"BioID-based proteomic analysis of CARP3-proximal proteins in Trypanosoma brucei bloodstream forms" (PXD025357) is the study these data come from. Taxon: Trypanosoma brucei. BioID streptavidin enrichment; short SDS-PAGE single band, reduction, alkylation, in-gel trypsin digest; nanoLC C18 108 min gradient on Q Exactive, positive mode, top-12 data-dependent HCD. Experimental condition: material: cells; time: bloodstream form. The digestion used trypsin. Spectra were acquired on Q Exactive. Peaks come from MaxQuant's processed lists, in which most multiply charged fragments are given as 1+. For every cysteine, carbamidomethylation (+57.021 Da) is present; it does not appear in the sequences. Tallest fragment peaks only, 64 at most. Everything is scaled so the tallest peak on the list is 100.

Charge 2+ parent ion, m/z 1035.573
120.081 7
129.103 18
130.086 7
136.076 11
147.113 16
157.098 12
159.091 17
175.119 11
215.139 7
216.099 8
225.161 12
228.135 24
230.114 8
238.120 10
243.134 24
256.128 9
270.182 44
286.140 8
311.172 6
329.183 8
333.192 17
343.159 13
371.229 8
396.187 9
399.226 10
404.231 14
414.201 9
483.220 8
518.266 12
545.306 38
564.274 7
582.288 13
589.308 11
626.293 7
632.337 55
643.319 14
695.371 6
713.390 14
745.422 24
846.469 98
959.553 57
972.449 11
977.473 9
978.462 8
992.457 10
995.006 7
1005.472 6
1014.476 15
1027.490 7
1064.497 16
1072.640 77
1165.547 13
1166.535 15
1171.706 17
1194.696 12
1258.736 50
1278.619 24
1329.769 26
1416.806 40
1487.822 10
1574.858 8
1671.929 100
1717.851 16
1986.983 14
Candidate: GVIEPSASASVLITLSPTTAR
Reliability: 99%
Modifications: none; Elemental formula: C90H156N24O31; Species: Trypanosoma brucei; Order not shown by the fragments: G1-V2, P5-A7, P17-A20
Identified fragments: y1 175.119, y5 545.306, y6 632.337, y7 745.422, y8 846.469, y9 959.553, y10 1072.640, y11 1171.706, y12 1258.736, y13 1329.769, y14 1416.806, y17 1671.929, b2 157.098, b3 270.182, b4 399.226, a2 129.103, a4 371.229, internal IT 215.139, internal ASA 230.114, internal PSA-H2O 238.120, internal IE 243.134, internal PSA 256.128, internal SPT 286.140, internal PSAS 343.159, internal PSASA 414.201